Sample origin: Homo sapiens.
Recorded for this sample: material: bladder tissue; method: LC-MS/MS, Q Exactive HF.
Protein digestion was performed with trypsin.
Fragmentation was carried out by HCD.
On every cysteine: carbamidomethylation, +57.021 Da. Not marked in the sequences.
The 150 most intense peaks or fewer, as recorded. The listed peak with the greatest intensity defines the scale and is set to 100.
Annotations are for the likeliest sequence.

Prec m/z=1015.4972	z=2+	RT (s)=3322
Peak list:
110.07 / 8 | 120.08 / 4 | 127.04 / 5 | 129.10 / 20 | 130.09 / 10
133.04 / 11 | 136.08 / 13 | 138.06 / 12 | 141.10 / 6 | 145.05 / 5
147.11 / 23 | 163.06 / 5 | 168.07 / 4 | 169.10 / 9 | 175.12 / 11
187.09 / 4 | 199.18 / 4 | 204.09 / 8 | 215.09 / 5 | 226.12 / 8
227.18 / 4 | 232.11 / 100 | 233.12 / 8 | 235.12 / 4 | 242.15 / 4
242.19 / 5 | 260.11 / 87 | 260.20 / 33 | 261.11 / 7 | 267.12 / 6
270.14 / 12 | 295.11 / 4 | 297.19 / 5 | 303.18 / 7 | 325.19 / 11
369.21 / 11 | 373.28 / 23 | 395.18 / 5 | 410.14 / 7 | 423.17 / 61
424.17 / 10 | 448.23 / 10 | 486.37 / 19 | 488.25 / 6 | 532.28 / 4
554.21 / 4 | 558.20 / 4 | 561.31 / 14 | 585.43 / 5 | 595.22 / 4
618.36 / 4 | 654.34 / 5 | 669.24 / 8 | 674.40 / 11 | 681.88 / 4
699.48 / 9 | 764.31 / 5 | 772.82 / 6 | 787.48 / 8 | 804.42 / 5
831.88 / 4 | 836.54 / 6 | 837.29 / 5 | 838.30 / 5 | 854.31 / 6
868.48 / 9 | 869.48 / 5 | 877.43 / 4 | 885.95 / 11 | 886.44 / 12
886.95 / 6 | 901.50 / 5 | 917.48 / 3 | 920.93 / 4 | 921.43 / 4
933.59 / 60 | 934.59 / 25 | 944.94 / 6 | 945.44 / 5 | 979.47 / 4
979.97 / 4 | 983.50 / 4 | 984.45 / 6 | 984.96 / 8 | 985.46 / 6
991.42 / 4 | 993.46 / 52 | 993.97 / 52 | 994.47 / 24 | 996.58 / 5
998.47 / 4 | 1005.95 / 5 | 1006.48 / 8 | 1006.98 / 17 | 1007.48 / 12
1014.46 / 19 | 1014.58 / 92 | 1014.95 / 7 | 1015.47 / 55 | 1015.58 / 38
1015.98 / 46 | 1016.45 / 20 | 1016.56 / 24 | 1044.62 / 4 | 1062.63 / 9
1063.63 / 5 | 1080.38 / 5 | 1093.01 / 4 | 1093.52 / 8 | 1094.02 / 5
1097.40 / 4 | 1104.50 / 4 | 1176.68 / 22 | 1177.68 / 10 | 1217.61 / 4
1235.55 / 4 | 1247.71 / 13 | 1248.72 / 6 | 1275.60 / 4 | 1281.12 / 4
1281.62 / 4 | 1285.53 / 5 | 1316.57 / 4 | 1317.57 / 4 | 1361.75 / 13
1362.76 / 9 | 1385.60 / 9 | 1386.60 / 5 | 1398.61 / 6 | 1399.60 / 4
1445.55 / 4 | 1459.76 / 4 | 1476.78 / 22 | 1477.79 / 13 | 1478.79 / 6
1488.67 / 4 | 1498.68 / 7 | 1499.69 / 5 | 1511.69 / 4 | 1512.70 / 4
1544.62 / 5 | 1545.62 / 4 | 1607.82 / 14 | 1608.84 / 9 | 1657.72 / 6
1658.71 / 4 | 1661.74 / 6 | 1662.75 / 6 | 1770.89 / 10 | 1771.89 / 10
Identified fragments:
232.11 → a2
260.11 → b2
423.17 → b3
933.59 → y8
260.20 → y2
934.59 → y8 isotope
373.28 → y3
147.11 → y1
1176.68 → y10
1476.78 → y13
129.10 → y1-18
486.37 → y4
1006.98 → precursor-17^2
1607.82 → y14
561.31 → internal PHNVI
1247.71 → y11
1361.75 → y12
136.08 → immonium Y
1477.79 → y13 isotope
886.44 → y15^2 isotope
1007.48 → precursor-17^2 isotope
885.95 → y15^2
674.40 → internal PHNVII
133.04 → a1
448.23 → internal PHNV
1770.89 → y15
1177.68 → y10 isotope
424.17 → b3 isotope
130.09 → y1-17
1771.89 → y15 isotope
1362.76 → y12 isotope
1062.63 → y9
699.48 → y6
1608.84 → y14 isotope
669.24 → b5
110.07 → immonium H
233.12 → a2 isotope
261.11 → b2 isotope
410.14 → internal YMD
1657.72 → b14
1248.72 → y11 isotope
836.54 → y7
267.12 → internal YM-28
886.95 → y15^2 2nd isotope
1478.79 → y13 2nd isotope
772.82 → b13^2
854.31 → b7
395.18 → a3
1544.62 → b13
1063.63 → y9 isotope
1080.38 → b9-17
804.42 → y14^2
764.31 → b13-17^2
838.30 → b7-17 isotope
242.19 → y2-18
837.29 → b7-17
585.43 → y5
227.18 → internal II
554.21 → b4
1097.40 → b9
1459.76 → y13-17
1445.55 → b12
235.12 → internal PH
877.43 → y15-17^2
1658.71 → b14 isotope
1044.62 → y9-18
1545.62 → b13 isotope
199.18 → internal II-28
295.11 → internal YM
First choice: CVYMDNANEPHNVIILK
Assignment confidence: 99%
Lower-ranked matches: -
Mods: only the fixed ones
Elemental formula: C88H140N24O27S2
Intensity explained: 53%
Protein: Zinc finger ZZ-type and EF-hand domain-containing protein 1 (ZZEF1, O43149)
Protein positions: 2261-2277
Stretches of unproven order: C1-V2